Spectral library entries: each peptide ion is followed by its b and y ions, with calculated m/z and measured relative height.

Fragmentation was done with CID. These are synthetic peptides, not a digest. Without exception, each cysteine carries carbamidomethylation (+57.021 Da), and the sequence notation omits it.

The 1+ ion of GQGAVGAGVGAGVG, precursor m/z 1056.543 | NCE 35
413.214	3	b5
470.236	2	b6
516.278	6	y7
541.273	5	b7
587.315	4	y8
598.294	4	b8
644.336	21	y9
697.363	24	b9
743.405	5	y10
754.384	8	b10
825.421	30	b11
882.443	16	b12
981.511	100	b13

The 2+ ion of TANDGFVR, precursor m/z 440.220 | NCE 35
173.092	29	b2
175.119	6	y1
274.187	7	y2
287.135	3	b3
354.177	11	y6^2
389.696	3	y7^2
402.162	13	b4
421.256	6	y3
478.277	23	y4
593.304	19	y5
606.252	2	b6
705.320	2	b7
707.347	100	y6
778.384	3	y7

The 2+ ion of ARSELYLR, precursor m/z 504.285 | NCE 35
175.119	46	y1
228.146	20	b2
279.156	4	b5^2
282.679	1	y4^2
288.203	22	y2
315.178	8	b3
347.200	13	y5^2
360.687	7	b6^2
390.716	20	y6^2
417.229	13	b7^2
444.220	59	b4
451.266	64	y3
468.767	39	y7^2
557.304	31	b5
564.350	87	y4
693.393	27	y5
720.367	82	b6
780.425	100	y6
833.452	91	b7

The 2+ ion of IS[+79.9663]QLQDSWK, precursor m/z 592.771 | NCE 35
281.090	6	b2
332.158	6	y5^2
333.192	14	y2
388.701	2	y6^2
409.148	4	b3
420.224	31	y3
452.730	7	y7^2
522.232	24	b4
535.251	100	y4
536.229	18	y8^2
650.291	6	b5
663.310	21	y5
765.318	11	b6
776.394	14	y6
904.452	11	y7
1038.429	2	b8
1071.451	6	y8

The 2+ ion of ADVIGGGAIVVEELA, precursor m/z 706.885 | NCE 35
286.140	15	b3
399.224	38	b4
456.245	15	b5
461.224	15	y4
513.267	46	b6
560.293	46	y5
570.288	77	b7
641.325	62	b8
659.361	54	y6
754.409	54	b9
772.445	31	y7
843.482	12	y8
853.478	46	b10
900.504	12	y9
952.546	42	b11
957.525	15	y10
1014.547	100	y11
1081.589	15	b12
1127.631	12	y12
1210.631	58	b13
1226.699	8	y13

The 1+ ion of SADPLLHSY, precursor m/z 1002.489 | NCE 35
406.172	24	y3
484.240	3	b5
519.256	8	y4
597.324	13	b6
729.393	100	y6
734.383	53	b7
821.415	44	b8
844.420	7	y7

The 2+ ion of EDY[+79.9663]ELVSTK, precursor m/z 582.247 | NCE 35
248.160	4	y2
335.193	100	y3
434.261	19	y4
460.212	2	y7^2
488.106	1	b3
517.726	7	y8^2
547.345	9	y5
617.149	1	b4
676.388	2	y6
730.233	2	b5
829.302	3	b6
919.417	4	y7
1017.381	2	b8

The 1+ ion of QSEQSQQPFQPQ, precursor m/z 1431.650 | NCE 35
616.309	36	y5
688.290	5	b6
744.367	11	y6
816.348	15	b7
872.426	2	y7
913.401	1	b8
959.458	2	y8
1060.469	16	b9
1087.517	2	y9
1188.528	100	b10
1216.559	1	y10
1285.581	5	b11

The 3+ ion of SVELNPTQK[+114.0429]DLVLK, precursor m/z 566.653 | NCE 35
187.108	4	b2
316.150	2	b3
578.340	5	y9^2
635.362	5	y10^2
691.904	8	y11^2
756.425	100	y12^2

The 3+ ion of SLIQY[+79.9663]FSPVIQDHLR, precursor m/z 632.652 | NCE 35
201.123	9	b2
314.207	9	b3
391.219	5	y6^2
442.266	2	b4
489.280	14	y8^2
532.796	16	y9^2
540.289	5	y4
606.330	43	y10^2
668.347	11	y5
685.296	7	b5
727.845	55	y11^2
781.432	5	y6
791.874	64	y12^2
832.364	2	b6
848.416	100	y13^2
919.396	2	b7
977.553	2	y8